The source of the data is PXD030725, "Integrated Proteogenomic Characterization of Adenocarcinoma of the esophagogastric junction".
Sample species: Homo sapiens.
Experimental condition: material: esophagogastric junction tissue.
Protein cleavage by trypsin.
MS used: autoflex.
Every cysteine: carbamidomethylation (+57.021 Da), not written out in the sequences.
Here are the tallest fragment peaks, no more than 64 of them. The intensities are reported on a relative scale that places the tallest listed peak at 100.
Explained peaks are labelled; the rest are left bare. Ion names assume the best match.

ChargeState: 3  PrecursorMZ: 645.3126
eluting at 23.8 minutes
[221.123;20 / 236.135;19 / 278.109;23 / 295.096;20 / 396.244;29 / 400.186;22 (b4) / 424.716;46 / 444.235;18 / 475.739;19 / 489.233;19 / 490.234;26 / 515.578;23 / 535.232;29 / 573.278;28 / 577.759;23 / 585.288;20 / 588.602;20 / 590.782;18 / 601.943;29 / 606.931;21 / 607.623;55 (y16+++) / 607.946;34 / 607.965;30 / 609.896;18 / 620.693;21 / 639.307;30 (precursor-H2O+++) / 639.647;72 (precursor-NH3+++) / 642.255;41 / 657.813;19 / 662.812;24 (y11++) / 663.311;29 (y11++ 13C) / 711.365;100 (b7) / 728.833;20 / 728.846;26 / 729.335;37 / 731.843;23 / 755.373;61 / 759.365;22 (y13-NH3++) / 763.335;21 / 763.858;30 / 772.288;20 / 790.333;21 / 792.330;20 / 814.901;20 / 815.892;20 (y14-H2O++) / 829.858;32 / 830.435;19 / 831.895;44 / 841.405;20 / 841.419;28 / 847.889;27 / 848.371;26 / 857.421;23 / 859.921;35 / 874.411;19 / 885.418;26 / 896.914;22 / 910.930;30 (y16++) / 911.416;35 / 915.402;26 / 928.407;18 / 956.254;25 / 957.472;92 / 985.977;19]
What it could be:
1. LDGNPITEDEYLENALK, 90%
Monoisotopic mass: 1932.9317 Da
Mass error: -8.1 ppm
Share of listed intensity explained: 22%
Cleavages seen: 4 of 16
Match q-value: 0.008
Neutral mass: 1932.916 Da
Residues whose order the peaks leave open: D2-N4, P5-I6, E8-K17